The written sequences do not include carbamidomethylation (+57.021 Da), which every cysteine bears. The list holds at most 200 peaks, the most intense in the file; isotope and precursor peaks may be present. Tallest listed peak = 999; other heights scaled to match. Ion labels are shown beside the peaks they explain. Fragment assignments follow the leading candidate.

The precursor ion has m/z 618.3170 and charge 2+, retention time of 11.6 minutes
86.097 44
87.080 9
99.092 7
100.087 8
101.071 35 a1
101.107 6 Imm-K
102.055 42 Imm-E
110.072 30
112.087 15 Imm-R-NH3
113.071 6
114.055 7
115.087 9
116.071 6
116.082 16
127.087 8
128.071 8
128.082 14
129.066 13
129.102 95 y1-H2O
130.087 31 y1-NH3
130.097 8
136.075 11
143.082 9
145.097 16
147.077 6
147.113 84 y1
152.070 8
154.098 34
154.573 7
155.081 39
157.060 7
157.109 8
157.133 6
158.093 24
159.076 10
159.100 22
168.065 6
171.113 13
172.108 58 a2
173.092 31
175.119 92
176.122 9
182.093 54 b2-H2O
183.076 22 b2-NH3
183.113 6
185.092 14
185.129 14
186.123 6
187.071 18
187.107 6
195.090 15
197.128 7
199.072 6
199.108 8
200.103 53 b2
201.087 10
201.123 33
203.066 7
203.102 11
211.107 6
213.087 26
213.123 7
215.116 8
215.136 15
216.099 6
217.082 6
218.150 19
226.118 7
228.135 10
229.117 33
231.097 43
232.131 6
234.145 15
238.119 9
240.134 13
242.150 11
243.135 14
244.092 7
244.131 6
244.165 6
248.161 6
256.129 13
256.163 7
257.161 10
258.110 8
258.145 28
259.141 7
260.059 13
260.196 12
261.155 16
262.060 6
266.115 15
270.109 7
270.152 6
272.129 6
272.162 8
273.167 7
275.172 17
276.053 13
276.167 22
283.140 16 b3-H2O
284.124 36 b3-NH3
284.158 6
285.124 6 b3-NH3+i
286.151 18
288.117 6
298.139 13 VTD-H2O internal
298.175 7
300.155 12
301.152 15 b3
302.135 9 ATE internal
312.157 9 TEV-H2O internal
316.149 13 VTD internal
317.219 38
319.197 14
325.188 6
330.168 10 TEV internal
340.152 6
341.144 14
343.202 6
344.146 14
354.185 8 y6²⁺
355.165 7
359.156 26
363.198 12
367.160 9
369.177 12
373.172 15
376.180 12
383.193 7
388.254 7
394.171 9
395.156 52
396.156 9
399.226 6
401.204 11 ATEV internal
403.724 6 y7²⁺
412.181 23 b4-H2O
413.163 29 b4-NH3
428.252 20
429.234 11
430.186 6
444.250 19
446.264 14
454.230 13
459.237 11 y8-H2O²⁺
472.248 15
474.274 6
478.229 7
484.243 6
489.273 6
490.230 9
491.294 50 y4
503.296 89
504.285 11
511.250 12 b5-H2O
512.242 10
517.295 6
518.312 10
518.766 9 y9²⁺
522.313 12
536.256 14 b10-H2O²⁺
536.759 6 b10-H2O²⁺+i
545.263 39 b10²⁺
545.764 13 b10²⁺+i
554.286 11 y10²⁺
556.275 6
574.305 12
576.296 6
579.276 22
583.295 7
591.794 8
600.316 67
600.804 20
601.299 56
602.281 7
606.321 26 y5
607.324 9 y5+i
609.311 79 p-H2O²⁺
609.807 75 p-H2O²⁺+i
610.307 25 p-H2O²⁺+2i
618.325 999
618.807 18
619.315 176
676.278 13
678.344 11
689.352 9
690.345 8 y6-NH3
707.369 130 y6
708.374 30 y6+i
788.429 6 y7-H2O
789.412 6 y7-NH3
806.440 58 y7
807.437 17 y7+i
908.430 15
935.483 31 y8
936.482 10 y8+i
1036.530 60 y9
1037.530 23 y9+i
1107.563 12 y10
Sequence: QATEVTDSTRK (high)
Modifications: none
Monoisotopic mass: 1234.6153 Da
Precursor error: +3.3 ppm
Matched intensity: 31%
Bonds covered: 8 of 10
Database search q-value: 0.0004
Organism: Caenorhabditis elegans
Neutral mass: 1234.619 Da
Order taken from the database: S8-R10

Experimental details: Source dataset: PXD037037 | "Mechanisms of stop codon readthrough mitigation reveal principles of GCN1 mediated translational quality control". Species listed for the study: Caenorhabditis elegans and Homo sapiens. enzyme=trypsin. Instrument: Q Exactive HF; fragmentation: HCD.